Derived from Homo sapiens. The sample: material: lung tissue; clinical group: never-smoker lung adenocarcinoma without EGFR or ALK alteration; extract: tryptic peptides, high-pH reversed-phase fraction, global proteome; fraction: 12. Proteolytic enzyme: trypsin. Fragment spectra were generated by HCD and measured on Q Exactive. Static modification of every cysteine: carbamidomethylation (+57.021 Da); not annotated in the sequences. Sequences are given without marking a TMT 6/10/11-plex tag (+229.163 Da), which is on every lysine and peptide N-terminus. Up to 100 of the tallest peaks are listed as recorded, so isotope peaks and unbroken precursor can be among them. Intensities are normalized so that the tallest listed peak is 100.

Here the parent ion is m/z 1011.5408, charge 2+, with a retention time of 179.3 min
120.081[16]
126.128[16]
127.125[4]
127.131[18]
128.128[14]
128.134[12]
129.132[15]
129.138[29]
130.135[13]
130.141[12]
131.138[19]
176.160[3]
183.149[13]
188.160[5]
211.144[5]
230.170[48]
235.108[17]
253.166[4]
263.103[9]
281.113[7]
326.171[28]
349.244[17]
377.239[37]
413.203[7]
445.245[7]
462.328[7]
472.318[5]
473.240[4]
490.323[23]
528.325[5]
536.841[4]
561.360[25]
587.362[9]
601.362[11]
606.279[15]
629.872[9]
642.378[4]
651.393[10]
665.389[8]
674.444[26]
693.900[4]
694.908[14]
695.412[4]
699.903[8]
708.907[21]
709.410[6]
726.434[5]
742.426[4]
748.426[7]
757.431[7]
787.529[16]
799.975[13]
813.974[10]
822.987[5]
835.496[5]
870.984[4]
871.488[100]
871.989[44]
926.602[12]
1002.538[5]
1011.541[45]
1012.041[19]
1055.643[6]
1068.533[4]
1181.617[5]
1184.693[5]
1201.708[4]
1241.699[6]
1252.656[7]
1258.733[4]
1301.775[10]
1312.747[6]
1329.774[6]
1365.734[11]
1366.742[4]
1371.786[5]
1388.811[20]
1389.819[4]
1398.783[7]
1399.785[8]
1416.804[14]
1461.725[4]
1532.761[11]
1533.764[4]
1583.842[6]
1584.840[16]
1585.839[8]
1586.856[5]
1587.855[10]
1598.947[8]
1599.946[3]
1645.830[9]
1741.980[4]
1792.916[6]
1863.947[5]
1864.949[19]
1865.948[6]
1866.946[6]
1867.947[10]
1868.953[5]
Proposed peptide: FLALLREEGASPLDFD
Match confidence: 99%
Theoretical neutral mass: 2021.0672 Da
Error: -0.1 ppm
Intensity explained: 76%
Backbone bonds with an ion: 12 of 15
Observed mass: 2021.067 Da
Residues the ladder does not order: R6-E8, F15-D16
Fragment matches:
imm F	120.081
tag reporter	126.128
tag reporter	127.125
tag reporter	127.131
tag reporter	128.128
tag reporter	128.134
tag reporter	129.132
tag reporter	129.138
tag reporter	130.135
tag reporter	130.141
tag reporter	131.138
int. PL-28	183.149
int. PL	211.144
intact tag	230.170
y2-18	263.103
y2	281.113
int. PLD	326.171
a1	349.244
b1	377.239
int. SPLD	413.203
a2	462.328
int. PLDF	473.240
b2	490.323
b3	561.360
b8^2	601.362
y5	606.279
b9^2	629.872
b10^2	665.389
b4	674.444
b11-18^2	699.903
b11^2	708.907
b11^2 iso1	709.410
b12-18^2	748.426
b12^2	757.431
b5	787.529
b13^2	813.974
b14^2	871.488
b14^2 iso1	871.989
b6-17	926.602
p-18^2	1002.538
p^2	1011.541
p^2 iso1	1012.041
b7-17	1055.643
b8-17	1184.693
b8	1201.708
b9-17	1241.699
b9	1258.733
a10	1301.775
b10-17	1312.747
b10	1329.774
a11	1388.811
a11 iso1	1389.819
b11-18	1398.783
b11-17	1399.785
b11	1416.804
y13	1461.725
y14	1532.761
y14 iso1	1533.764
y15	1645.830
b14	1741.980